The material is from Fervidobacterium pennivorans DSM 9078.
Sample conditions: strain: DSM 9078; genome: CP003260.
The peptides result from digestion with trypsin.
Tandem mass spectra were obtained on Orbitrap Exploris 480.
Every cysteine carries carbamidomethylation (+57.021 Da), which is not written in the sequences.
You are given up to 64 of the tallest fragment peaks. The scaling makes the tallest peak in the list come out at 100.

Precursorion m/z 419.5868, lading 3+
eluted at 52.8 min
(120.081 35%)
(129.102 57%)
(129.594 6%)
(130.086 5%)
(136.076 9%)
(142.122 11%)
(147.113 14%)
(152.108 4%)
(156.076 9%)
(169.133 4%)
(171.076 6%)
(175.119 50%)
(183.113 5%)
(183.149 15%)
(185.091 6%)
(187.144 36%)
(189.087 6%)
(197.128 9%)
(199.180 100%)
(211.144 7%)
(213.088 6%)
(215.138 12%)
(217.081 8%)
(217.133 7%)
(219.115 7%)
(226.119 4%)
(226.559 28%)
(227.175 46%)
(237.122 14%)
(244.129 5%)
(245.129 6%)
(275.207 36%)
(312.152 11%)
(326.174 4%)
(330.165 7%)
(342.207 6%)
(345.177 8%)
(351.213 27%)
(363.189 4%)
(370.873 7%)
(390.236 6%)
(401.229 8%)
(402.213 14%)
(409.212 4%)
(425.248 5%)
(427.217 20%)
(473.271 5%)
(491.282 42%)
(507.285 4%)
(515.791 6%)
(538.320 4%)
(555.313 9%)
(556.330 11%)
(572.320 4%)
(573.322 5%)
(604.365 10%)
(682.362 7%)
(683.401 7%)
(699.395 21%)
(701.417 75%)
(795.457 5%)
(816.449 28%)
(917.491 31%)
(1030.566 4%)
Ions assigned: 147.113 (y1 +K), 275.207 (y2 +K), 390.236 (y3 +D), 491.282 (y4 +T), 604.365 (y5 +I), 701.417 (y6 +P), 351.213 (y6++), 816.449 (y7 +D), 917.491 (y8 +T), 515.791 (y9++ +L), 227.175 (b2 +LL), 556.330 (b5 +LTD), 129.102 (y1-H2O), 130.086 (y1-NH3), 129.594 (y2-NH3++), 473.271 (y4-H2O), 683.401 (y6-H2O), 342.207 (y6-H2O++), 538.320 (b5-H2O), 199.180 (a2), 183.149 (int PI-CO), 185.091 (int DP-CO), 187.144 (int LT-CO), 189.087 (int TD-CO), 197.128 (int LT-H2O), 211.144 (int PI), 213.088 (int DP), 215.138 (int LT), 217.081 (int TD), 244.129 (int DK), 312.152 (int LTD-H2O), 330.165 (int LTD), 345.177 (int TDK), 427.217 (int LTDP), 555.313 (int PITDK)
Top hit: LLLTDPITDKK, high
Chemical formula: C57H101N13O18 | Calculated mass: 1255.7388 Da | Mass error: -0.1 ppm | Intensity explained: 70% | Bond coverage: 9 of 10 | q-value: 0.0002 | Neutral mass: 1255.739 Da | Order not shown by the fragments: none